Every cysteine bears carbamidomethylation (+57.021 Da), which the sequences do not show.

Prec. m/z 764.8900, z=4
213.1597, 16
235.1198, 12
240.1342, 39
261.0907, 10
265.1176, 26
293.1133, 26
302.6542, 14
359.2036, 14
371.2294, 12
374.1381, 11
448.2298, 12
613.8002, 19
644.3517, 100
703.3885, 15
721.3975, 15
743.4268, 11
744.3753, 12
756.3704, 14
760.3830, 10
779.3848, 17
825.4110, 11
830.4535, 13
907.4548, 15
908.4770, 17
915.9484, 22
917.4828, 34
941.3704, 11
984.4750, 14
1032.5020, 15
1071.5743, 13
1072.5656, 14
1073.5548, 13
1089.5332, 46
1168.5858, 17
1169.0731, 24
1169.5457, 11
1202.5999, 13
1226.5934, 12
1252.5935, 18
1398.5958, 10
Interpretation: EKLNVHPSAIHGYVVGEHGDSSVPVWSR, 0.90
Chemical formula: C136H206N40O41
Precursor error: +1.5 ppm
Measured neutral mass: 3055.531 Da
Order not fixed by the main ion series: E1-L3, N4-H6, P7-I10, G12-V14, V15-E17, P24-V25, W26-R28
Peak labels:
  448.2298 y3
  644.3517 y5
  743.4268 y6
  830.4535 y7
  917.4828 y8
  1032.5020 y9
  1089.5332 y10
  1226.5934 y11
  613.8002 y11++
  756.3704 y14++
  915.9484 y17++
  984.4750 y18++
  1168.5858 y22++
  779.3848 y22+++
  371.2294 b3
  721.3975 b6
  240.1342 b2-H2O
  703.3885 b6-H2O
  1072.5656 b10-NH3
  907.4548 b17-NH3++
  760.3830 p-H2O++++
  235.1198 internal HP

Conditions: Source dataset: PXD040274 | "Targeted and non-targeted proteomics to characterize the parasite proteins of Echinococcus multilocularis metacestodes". Taxonomy: Echinococcus multilocularis. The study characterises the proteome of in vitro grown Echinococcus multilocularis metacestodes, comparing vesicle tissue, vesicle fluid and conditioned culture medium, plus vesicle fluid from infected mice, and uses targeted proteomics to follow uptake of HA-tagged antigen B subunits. Sample conditions: material: metacestode vesicle tissue; method: nanoLC C18, Q Exactive, data-dependent label-free. Cleavage enzyme: trypsin. Precursor fragmentation: HCD.